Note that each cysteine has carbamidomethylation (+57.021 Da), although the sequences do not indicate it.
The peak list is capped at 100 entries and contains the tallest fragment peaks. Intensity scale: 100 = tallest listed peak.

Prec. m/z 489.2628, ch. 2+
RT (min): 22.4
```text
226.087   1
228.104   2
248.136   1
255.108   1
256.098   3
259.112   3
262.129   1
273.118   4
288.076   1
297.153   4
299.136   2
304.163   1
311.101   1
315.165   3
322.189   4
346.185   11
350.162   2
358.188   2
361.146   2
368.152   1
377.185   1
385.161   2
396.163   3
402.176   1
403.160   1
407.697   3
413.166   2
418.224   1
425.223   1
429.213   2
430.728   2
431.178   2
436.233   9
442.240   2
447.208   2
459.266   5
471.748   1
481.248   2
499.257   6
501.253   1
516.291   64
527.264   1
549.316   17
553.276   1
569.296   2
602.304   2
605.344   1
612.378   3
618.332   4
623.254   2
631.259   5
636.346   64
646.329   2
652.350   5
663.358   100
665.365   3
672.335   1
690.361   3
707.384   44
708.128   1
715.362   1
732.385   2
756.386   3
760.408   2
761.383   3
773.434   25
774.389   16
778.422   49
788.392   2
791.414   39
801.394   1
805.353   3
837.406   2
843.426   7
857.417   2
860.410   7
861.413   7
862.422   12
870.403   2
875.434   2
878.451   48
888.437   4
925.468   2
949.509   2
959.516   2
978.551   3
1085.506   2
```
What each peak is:
mz,ion
346.19,y3 +NGR
459.27,y4 +L
516.29,y5 +G
663.36,y6 +F
791.41,y7 +Q
878.45,y8 +S
315.17,b3 +VSQ
442.24,y4-NH3
499.26,y5-NH3
646.33,y6-NH3
774.39,y7-NH3
861.41,y8-NH3
430.73,y8-H2O(2+)
297.15,b3-H2O
501.25,b5-H2O
Best hit: VSQFGLNGR
Probability: 0.99
PTMs: none; Chemical formula: C42H68N14O13; Share of listed intensity explained: 46%; Backbone bonds with an ion: 6 of 8; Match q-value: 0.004; Neutral mass: 976.511 Da; Order not shown by the fragments: N7-R9

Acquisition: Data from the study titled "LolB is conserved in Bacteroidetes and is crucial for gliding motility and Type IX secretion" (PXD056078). organism=Flavobacterium johnsoniae. Digest: trypsin. Source instrument: timsTOF Pro.